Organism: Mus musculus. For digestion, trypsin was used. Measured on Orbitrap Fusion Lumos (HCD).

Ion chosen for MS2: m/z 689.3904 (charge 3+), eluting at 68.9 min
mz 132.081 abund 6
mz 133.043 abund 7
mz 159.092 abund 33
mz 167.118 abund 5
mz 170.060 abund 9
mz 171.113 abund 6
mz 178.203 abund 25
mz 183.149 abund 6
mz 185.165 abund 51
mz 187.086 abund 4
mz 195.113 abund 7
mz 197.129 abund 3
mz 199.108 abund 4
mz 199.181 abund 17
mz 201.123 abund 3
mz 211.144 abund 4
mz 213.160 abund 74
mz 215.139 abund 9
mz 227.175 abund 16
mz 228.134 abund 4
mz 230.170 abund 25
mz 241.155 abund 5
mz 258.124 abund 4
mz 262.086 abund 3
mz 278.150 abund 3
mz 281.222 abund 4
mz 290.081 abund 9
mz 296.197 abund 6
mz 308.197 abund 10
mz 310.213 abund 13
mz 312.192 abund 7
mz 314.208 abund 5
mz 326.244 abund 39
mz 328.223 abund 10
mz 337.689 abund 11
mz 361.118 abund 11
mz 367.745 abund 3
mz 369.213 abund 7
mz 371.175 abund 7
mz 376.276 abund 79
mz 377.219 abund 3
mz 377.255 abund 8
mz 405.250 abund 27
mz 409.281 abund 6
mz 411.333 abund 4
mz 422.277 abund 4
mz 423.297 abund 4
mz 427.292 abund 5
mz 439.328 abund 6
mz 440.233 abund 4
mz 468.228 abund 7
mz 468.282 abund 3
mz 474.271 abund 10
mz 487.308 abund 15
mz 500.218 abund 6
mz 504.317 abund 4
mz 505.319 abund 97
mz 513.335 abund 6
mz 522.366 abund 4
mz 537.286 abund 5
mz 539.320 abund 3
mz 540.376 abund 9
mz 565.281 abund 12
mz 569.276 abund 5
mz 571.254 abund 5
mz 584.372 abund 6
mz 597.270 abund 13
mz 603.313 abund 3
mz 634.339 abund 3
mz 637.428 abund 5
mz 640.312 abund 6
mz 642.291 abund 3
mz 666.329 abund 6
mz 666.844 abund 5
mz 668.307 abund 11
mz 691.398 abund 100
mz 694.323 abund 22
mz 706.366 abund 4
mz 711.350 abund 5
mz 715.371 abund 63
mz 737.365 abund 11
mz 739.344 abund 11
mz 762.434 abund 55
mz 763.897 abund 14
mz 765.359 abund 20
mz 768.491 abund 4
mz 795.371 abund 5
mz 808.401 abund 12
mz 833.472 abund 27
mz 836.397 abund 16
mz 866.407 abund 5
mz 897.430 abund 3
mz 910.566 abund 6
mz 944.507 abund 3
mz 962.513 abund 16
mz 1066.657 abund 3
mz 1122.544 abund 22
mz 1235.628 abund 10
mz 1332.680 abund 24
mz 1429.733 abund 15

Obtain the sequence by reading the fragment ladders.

The precursor m/z of 689.3904 at charge 3+ translates to a neutral mass of 2065.149 Da.

The y series is read from the C-terminus and starts from water plus a proton (19.018):
y1 376.276: +357.258 = K(+229.16)
y2 505.319: +129.043 = E
y3 691.398: +186.079 = W
y4 762.434: +71.036 = A
y5 833.472: +71.038 = A
y6 962.513: +129.041 = E
y7 1122.544: +160.031 = C(+57.02)
y8 1235.628: +113.084 = L/I
y9 1332.680: +97.052 = P
y10 1429.733: +97.053 = P
Last y ion to whole peptide (MH+): 636.42 = an unresolved gap

b series read N-terminus first; origin at a proton (1.007):
b2 213.160: +212.153 = a gap, perhaps L/I + V
b3 326.244: +113.084 = L/I
b4 439.328: +113.084 = L/I
b5 540.376: +101.048 = T
b6 637.428: +97.052 = P

That gives [gap 212.153]LLTPPPLC(cam)EAAWEK(tmt); these steps do not settle the rest. I and L are not distinguished.

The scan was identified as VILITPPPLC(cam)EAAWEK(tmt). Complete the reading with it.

Gap 212.153 -> VI (212.152)
The peptide's calculated mass is 2065.148 Da.

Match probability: 99%
What each peak is: imm C(cam) 133.04, imm W 159.09, internal PP-28 167.12, internal TP-28 171.11, internal PL-28 183.15, a2 185.17, internal PP 195.11, internal IT-18 197.13, internal TP 199.11, internal IL-28 199.18, internal PL 211.14, b2 213.16, internal IT 215.14, internal IL 227.18, whole tag 230.17, internal AW 258.12, internal C(cam)E-28 262.09, internal C(cam)E 290.08, internal PPL 308.20, internal LIT-18 310.21, internal ITP 312.19, b3 326.24, internal LIT 328.22, y3-17^2+ 337.69, internal C(cam)EA 361.12, internal PLC(cam) 371.18, y1 376.28, internal PPPL 405.25, a4 411.33, b4 439.33, internal PPLC(cam) 468.23, y2-18 487.31, internal PLC(cam)E 500.22, y2 505.32, b5-18 522.37, b5 540.38, internal PPPLC(cam) 565.28, internal PLC(cam)EA 571.25, internal PPLC(cam)E 597.27, b6 637.43, internal PLC(cam)EAA 642.29, y9^2+ 666.84, internal PPLC(cam)EA 668.31, y3 691.40, internal PPPLC(cam)E 694.32, y10-18^2+ 706.37, y10^2+ 715.37, y4 762.43, y11^2+ 763.90, y5 833.47, y6-18 944.51, y6 962.51, y7 1122.54, y8 1235.63, y9 1332.68, y10 1429.73